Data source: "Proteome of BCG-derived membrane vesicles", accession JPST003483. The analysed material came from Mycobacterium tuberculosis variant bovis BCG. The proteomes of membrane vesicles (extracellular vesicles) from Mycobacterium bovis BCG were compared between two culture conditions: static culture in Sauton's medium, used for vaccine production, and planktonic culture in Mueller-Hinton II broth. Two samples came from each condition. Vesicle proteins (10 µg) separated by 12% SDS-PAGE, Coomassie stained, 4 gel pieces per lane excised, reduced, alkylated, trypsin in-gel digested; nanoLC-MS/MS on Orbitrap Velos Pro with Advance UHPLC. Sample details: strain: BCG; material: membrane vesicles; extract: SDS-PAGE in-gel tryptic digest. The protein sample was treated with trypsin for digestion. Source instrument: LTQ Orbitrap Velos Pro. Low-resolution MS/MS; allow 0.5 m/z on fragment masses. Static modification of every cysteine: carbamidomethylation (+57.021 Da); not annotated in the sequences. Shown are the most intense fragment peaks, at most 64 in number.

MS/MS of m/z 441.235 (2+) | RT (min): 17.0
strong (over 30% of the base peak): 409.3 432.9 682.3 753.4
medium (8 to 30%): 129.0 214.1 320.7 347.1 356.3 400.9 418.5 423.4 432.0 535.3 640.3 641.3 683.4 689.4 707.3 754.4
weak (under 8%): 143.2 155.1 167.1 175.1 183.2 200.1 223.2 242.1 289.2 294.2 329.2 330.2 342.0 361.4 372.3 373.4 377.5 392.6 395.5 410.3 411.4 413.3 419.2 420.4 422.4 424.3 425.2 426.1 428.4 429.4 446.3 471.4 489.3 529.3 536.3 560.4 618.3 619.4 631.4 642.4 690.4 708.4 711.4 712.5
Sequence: KAFVM[+15.9949]NR, 0.99
Modifications: oxidation on M5; Molecular formula: C38H64N12O10S; Calculated monoisotopic mass: 880.4589 Da; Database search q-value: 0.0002; Taxon: Mycobacterium tuberculosis; Observed mass: 880.455 Da
Assignments: 175.1: y1, 289.2: y2, 535.3: y4, 682.3: y5, 753.4: y6, 200.1: b2, 347.1: b3, 446.3: b4, 707.3: b6, 419.2: y3-17, 183.2: b2-17, 329.2: b3-18, 330.2: b3-17, 689.4: b6-18, 536.3: y4 M+1, 683.4: y5 M+1, 708.4: b6 M+1, 754.4: y6 M+1